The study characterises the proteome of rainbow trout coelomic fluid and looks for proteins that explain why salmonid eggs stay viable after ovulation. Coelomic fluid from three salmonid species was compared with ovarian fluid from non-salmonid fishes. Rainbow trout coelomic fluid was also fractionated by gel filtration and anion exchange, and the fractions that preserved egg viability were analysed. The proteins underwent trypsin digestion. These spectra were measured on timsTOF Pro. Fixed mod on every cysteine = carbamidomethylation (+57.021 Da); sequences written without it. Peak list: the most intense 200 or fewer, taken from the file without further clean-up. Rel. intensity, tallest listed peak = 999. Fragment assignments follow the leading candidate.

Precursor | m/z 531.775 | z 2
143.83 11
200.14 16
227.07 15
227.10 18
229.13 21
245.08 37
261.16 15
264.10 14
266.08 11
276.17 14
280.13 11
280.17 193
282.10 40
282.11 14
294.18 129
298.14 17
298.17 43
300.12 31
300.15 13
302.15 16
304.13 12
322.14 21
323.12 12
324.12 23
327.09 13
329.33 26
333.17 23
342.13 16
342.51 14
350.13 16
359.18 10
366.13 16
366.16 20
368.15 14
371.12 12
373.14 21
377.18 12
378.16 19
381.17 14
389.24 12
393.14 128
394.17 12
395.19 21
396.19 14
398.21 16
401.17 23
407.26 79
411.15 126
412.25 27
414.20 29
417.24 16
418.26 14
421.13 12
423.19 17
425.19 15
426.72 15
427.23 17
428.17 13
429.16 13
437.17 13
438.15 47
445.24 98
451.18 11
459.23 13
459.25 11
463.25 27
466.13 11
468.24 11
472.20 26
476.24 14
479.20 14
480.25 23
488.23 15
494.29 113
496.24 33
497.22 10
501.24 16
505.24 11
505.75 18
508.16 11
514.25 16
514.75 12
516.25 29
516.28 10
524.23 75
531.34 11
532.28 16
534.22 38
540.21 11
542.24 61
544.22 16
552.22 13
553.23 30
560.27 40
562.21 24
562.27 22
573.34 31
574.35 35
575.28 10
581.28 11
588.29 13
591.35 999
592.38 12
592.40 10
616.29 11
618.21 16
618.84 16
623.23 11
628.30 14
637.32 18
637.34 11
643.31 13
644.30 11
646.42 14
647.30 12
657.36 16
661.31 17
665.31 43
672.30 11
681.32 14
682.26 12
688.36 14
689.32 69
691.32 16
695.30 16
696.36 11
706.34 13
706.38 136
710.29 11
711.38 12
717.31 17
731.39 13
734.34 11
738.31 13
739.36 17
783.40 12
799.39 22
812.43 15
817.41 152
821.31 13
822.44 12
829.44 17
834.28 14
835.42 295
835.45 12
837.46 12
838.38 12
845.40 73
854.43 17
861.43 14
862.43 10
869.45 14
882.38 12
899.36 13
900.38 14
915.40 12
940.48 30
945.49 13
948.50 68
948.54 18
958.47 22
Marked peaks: 200.14 (a2), 245.08 (int(ED)), 282.10 (int(DPS-H2O)), 294.18 (y2), 300.12 (int(DPS)), 324.12 (int(EDP-H2O)), 342.13 (int(EDP)), 407.26 (y3), 429.16 (int(EDPS)), 445.24 (int(PSLF)), 472.20 (b4), 494.29 (y4), 552.22 (b5-NH3), 573.34 (y5-H2O), 591.35 (y5), 688.36 (y6-H2O), 706.38 (y6), 817.41 (y7-H2O), 835.42 (y7), 948.50 (y8)
Proposed sequence: NIEDPSLFK
Confidence: 0.99
Not ruled out: none
Chemical formula: C48H75N11O16 | Bond coverage: 7 of 8 | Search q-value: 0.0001 | Precursor neutral mass: 1061.535 Da